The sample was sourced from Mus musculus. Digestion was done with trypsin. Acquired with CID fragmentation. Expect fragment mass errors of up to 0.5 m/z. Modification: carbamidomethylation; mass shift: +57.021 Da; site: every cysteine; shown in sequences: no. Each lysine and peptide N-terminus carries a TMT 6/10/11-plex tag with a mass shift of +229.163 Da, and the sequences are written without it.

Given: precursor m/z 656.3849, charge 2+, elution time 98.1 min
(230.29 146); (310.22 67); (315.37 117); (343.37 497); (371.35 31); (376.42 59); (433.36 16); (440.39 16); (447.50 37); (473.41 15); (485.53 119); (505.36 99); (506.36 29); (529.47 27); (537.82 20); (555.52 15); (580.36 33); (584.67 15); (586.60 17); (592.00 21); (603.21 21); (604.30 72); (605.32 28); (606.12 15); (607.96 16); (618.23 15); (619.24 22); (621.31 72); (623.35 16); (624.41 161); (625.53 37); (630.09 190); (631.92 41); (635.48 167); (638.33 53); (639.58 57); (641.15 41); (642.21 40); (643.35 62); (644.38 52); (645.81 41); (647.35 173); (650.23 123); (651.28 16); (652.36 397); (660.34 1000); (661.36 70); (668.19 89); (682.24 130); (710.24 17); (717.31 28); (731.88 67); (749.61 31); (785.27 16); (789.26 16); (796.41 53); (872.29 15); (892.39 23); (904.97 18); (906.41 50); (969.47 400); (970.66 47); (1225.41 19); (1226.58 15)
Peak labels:
m/z 660.34: y5
m/z 969.47: y8 +PPD
m/z 485.53: y8++
m/z 343.37: b1 +L
m/z 652.36: b4 +PPD
m/z 643.35: y5-NH3
m/z 315.37: a1
m/z 624.41: a4
m/z 647.35: precursor-H2O++
m/z 661.36: y5 M+1
m/z 970.66: y8 M+1
Proposed peptide: LPPDPLFQR
Assignment confidence: probable
Close rivals: none
Precursor mass error: +0.2 ppm; Matched intensity: 56%; Bonds covered: 2 of 8; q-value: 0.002; Source protein: Leucine-rich repeat and fibronectin type-III domain-containing protein 5 (Lrfn5, Q8BXA0); Protein positions: 210-218; Measured neutral mass: 1310.755 Da